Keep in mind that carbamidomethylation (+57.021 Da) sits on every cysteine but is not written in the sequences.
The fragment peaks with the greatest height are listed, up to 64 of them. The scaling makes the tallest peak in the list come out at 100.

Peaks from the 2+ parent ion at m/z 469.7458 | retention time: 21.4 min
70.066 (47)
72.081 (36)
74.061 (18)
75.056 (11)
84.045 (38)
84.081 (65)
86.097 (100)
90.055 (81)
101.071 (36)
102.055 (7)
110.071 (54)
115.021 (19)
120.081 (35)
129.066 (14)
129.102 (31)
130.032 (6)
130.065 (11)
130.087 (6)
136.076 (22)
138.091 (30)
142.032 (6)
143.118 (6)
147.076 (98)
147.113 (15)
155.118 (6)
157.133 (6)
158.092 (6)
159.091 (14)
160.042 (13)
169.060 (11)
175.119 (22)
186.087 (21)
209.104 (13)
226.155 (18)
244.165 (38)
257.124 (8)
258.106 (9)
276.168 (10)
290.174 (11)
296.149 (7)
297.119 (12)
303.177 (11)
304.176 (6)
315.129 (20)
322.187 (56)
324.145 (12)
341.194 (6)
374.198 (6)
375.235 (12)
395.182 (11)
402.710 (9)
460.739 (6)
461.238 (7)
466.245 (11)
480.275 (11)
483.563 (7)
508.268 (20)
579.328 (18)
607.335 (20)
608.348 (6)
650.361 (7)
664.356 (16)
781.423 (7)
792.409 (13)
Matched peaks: 86.097 = imm L/I | 147.076 = y(2) | 90.055 = y(1) | 322.187 = b(3) | 110.071 = imm H | 84.045 = imm Q-NH3 | 72.081 = imm V | 101.071 = imm Q | 186.087 = internal GQ | 508.268 = b(4) | 315.129 = y(4)-NH3 | 607.335 = b(5) | 664.356 = b(6) | 159.091 = imm W | 129.066 = y(2)-H2O | 209.104 = internal AH | 792.409 = b(7) | 324.145 = internal HW | 395.182 = internal AHW | 480.275 = a(4) | 258.106 = y(3)-NH3 | 257.124 = y(3)-H2O | 461.238 = prec-NH3(2+) | 296.149 = internal HW-CO | 460.739 = prec-H2O(2+) | 157.133 = a(2) | 304.176 = b(5)(2+) | 158.092 = internal GQ-CO
Candidate: IAHWVGQGA
Confidence: 99%
Formula: C43H63N13O11
Calculated mass: 937.4770 Da
Intensity explained: 56%
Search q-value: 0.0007
Measured neutral mass: 937.477 Da

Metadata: Sample details: method: data-dependent acquisition. For digestion, trypsin was used. Note that fragmentation was by HCD.